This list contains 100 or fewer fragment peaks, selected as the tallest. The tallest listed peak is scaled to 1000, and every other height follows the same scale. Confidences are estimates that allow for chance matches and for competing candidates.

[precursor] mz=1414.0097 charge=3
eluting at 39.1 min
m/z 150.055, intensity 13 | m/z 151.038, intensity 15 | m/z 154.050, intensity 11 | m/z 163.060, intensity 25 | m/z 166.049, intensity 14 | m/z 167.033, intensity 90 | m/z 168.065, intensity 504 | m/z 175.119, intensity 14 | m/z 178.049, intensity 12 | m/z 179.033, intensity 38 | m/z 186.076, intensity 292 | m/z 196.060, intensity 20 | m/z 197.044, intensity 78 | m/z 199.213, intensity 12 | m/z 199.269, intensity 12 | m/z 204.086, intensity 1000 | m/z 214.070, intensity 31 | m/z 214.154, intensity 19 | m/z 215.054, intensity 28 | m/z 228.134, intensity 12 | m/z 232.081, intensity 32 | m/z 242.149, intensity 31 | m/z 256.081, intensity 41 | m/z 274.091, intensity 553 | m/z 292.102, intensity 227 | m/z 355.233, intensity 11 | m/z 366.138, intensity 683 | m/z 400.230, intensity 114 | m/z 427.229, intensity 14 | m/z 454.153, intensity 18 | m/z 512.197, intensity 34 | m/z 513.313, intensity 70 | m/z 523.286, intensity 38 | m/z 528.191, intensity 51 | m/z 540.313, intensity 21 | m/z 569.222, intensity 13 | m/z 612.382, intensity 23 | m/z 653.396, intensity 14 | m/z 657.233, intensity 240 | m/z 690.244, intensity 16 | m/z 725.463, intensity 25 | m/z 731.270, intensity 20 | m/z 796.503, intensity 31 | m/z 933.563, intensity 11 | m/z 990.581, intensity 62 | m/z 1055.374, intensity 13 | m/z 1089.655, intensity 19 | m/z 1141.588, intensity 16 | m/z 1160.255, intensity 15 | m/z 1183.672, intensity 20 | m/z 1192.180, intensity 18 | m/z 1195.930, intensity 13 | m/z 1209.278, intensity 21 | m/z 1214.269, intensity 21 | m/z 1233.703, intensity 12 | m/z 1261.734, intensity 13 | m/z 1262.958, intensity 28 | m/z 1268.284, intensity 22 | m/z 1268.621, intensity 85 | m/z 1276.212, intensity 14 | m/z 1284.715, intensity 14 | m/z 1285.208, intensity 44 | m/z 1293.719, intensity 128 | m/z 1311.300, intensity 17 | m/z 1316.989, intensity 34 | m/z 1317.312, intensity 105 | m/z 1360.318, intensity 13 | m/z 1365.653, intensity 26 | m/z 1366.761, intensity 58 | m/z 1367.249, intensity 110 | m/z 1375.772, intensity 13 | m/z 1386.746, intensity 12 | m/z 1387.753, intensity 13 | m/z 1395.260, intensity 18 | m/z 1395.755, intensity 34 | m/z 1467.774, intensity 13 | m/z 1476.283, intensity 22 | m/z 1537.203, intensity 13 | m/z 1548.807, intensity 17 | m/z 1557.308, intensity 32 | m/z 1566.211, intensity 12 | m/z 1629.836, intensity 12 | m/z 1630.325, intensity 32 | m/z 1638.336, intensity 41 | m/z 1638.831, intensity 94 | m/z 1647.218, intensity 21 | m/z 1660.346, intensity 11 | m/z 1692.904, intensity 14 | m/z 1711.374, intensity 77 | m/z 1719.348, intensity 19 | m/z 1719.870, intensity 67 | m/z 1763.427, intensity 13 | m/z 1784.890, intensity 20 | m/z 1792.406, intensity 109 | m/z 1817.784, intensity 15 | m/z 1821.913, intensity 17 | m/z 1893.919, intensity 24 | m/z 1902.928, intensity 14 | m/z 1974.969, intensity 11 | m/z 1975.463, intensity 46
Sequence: QLINALQIN(HexNAc3Hex5Fuc1NeuAc1)NTAVGHALVLPAGR (90%)
Modified residues: an N-glycan of composition HexNAc3Hex5Fuc1NeuAc1 on N9 | Precursor error: +0.5 ppm | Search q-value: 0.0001 | Precursor neutral mass: 4239.007 Da
Fragment ions: 204.086 [HexNAc oxonium] | 366.138 [HexHexNAc oxonium] | 274.091 [NeuAc-H2O oxonium] | 168.065 [HexNAc-2H2O oxonium] | 186.076 [HexNAc-H2O oxonium] | 657.233 [HexHexNAcNeuAc oxonium] | 292.102 [NeuAc oxonium] | 1293.719 [Y1++] | 400.230 [y4] | 1638.831 [Y5++ iso1] | 513.313 [y5] | 990.581 [y10] | 528.191 [Hex2HexNAc oxonium] | 1638.336 [Y5++] | 523.286 [b5-NH3] | 1395.755 [Y2++ iso1] | 512.197 [HexHexNAcFuc oxonium] | 1557.308 [Y4++] | 796.503 [y8] | 242.149 [b2] | 725.463 [y7] | 612.382 [y6] | 1476.283 [Y3++] | 540.313 [b5] | 214.154 [a2] | 1089.655 [y11] | 1395.260 [Y2++] | 1192.180 [Y0++] | 175.119 [y1] | 653.396 [b6] | 427.229 [NALQ internal] | 1261.734 [y13] | 1375.772 [y14] | 228.134 [IN internal] | 355.233 [b3] | 933.563 [y9]

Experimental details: The peptides come from proteins digested with trypsin. Frag. method: HCD.